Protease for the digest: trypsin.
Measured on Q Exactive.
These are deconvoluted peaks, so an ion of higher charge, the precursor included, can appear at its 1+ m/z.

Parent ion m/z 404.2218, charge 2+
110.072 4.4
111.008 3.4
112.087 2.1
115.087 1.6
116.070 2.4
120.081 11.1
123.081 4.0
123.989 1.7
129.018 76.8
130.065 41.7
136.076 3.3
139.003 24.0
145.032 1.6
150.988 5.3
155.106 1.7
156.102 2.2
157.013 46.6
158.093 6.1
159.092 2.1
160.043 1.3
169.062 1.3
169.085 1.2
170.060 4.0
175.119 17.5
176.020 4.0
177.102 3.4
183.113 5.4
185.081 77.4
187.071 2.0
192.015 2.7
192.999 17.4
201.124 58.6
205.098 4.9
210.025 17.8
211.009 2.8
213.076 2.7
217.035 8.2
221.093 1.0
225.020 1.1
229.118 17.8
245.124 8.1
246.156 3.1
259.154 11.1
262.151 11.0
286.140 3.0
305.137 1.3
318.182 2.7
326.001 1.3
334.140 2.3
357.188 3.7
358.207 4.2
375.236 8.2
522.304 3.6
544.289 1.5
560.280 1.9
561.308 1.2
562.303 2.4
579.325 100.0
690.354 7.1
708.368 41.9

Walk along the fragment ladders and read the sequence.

The precursor ion (m/z 404.2218, charge 2+) has a neutral mass of 806.429 Da.

Take water plus a proton (19.018) as the start and read the y series from the C-terminus:
y1 175.119: +156.101 = R
y2 262.151: +87.032 = S
y3 375.236: +113.085 = L/I
y4 522.304: +147.068 = F
y5 579.325: +57.021 = G
y6 708.368: +129.043 = E
Taking the last y ion from MH+ leaves 99.07 = V

In the b series, reading runs from the N-terminus and begins at a proton (1.007):
b2 229.118: +228.111 = a gap that could be D + L/I, or E + V, or M + P
b3 286.140: +57.022 = G

matched_peptide = VEGFLSR; calculated_mass = 806.429 Da. The mass differences alone cannot distinguish L from I.

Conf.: high
Annotation: imm(R-NH3) (112.087) | imm(F) (120.081) | y1-NH3+ (158.093) | internal-EG-H2O (169.062) | y1+ (175.119) | internal-GF-CO (177.102) | internal-EG (187.071) | a2+ (201.124) | internal-GF (205.098) | b2+ (229.118) | y2-NH3+ (245.124) | y2+ (262.151) | b3+ (286.140) | internal-GFL (318.182) | internal-EGF (334.140) | y3-NH3+ (358.207) | y3+ (375.236) | y4+ (522.304) | y5-NH3+ (562.303) | y5+ (579.325) | y6-H2O+ (690.354) | y6+ (708.368)